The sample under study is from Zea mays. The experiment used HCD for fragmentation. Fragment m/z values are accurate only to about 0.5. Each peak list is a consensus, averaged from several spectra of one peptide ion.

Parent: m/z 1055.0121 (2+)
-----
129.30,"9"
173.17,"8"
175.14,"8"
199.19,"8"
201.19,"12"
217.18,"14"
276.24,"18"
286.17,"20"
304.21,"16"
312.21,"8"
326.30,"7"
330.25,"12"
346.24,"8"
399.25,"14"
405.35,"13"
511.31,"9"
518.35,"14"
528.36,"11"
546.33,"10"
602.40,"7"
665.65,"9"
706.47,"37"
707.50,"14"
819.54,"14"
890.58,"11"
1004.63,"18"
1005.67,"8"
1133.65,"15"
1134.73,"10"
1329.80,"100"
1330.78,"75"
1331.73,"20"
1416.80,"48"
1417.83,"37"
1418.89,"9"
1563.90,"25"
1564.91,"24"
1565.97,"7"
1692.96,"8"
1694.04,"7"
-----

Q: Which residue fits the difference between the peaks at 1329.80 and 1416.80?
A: The observed gap, 87.00, agrees with the residue mass of serine (S), 87.03.

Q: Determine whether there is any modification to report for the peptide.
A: No, none to report.

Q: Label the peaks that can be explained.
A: 175.14 is y1, 405.35 is y3, 518.35 is y4, 706.47 is y6, 819.54 is y7, 890.58 is y8, 1004.63 is y9, 1133.65 is y10, 1329.80 is y12, 665.65 is y12^2, 1416.80 is y13, 1563.90 is y14, 1692.96 is y15, 217.18 is b2, 304.21 is b3, 546.33 is b5, 199.19 is b2-H2O, 286.17 is b3-H2O, 399.25 is b4-H2O, 528.36 is b5-H2O, 276.24 is y2 or a3, 707.50 is y6 13C, 1005.67 is y9 13C, 1134.73 is y10 13C, 1330.78 is y12 13C, 1417.83 is y13 13C, 1564.91 is y14 13C, 1694.04 is y15 13C

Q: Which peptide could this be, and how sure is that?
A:
1) SESLEFSPVENAIGMIETR (high, 99%)

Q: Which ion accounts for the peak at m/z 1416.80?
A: The m/z 1416.80 peak is y13, meaning the last 13 residues (SPVENAIGMIETR), charge 1+.

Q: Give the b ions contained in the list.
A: b2, b3 and b5.

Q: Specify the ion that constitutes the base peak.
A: The ion y12 gives the peak at m/z 1329.80; it corresponds to the last 12 residues (PVENAIGMIETR), charge 1+.

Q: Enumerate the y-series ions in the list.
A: y1, y3, y4, y6, y7, y8, y9, y10, y12, y13, y14 and y15.